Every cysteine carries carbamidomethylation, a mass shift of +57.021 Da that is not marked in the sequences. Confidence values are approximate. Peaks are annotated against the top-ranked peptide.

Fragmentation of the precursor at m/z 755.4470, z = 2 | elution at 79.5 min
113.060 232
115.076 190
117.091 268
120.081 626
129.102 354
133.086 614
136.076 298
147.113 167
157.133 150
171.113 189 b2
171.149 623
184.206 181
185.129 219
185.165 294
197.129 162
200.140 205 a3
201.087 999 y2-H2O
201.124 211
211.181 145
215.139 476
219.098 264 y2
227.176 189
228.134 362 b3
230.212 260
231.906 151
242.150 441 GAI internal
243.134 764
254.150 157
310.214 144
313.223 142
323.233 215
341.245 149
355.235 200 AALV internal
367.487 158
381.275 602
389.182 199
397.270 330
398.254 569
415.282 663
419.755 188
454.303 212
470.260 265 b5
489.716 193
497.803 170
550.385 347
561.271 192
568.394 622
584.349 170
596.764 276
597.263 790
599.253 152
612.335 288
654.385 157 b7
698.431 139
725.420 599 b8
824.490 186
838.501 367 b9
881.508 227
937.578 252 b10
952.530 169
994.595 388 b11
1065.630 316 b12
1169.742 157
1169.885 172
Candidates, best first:
1) IGGLEIAALVGAILEA, near certain, 99%
Calculated mass: 1508.8814 Da
Cleavages seen: 10 of 15
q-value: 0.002
Protein match: Nicotinate-nucleotide--dimethylbenzimidazole phosphoribosyltransferase (cobT, A0A857DIK5)
Location: 259-274
Observed mass: 1508.879 Da

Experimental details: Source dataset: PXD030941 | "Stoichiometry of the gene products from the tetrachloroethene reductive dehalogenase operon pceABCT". The biological source of the sample is Dehalobacter restrictus. For digestion, trypsin was used. The peptide ions were fragmented by HCD; the mass spectrometer was Orbitrap Exploris 480.